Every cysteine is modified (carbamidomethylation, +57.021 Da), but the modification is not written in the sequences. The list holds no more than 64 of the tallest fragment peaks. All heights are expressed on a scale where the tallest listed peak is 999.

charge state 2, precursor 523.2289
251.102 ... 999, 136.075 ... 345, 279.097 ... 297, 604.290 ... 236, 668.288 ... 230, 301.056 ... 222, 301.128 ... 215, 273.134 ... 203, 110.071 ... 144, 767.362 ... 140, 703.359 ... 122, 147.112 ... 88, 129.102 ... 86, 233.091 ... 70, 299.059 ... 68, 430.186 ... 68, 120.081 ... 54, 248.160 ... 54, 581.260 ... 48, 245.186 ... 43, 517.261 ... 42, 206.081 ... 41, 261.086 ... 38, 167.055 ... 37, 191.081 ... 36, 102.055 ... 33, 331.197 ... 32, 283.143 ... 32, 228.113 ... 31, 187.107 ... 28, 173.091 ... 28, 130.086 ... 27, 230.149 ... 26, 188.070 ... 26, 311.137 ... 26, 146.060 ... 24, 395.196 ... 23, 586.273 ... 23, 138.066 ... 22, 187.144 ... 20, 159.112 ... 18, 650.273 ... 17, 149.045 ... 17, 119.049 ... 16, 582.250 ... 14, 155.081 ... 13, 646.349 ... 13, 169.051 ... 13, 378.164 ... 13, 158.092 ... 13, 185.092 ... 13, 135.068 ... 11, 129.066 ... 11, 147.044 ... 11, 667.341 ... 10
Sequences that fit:
* DYVSGEM(ox)TK 99%
PTMs: oxidation on M7
Calculated monoisotopic mass: 1044.4434 Da
Precursor error: -0.1 ppm
Matched intensity: 65%
Source protein: Cytochrome b5 heme-binding domain-containing protein (DASC09_027020, A0AAV5QLF2)
Peak identities: imm E at 102.06 | y(1)-H2O at 129.10 | y(1)-NH3 at 130.09 | imm Y at 136.08 | y(1) at 147.11 | int(VS-CO) at 159.11 | int(VS) at 187.11 | y(2)-H2O at 230.15 | y(2) at 248.16 | a(2) at 251.10 | b(2)-H2O at 261.09 | b(2) at 279.10 | y(3)-CH4SO at 331.20 | b(3) at 378.16 | y(3) at 395.20 | y(5)-CH4SO at 517.26 | y(5) at 581.26 | y(6)-CH4SO at 604.29 | y(6)-H2O at 650.27 | y(6) at 668.29 | y(7)-CH4SO at 703.36 | y(7) at 767.36

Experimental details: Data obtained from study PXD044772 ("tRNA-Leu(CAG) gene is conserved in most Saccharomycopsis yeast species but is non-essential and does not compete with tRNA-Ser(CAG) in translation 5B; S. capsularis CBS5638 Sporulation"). The sample was prepared from Saccharomycopsis capsularis. Peptides were generated by digestion with trypsin. The mass spectrometer was Q Exactive. Peaks come from MaxQuant's processed lists, in which most multiply charged fragments are given as 1+.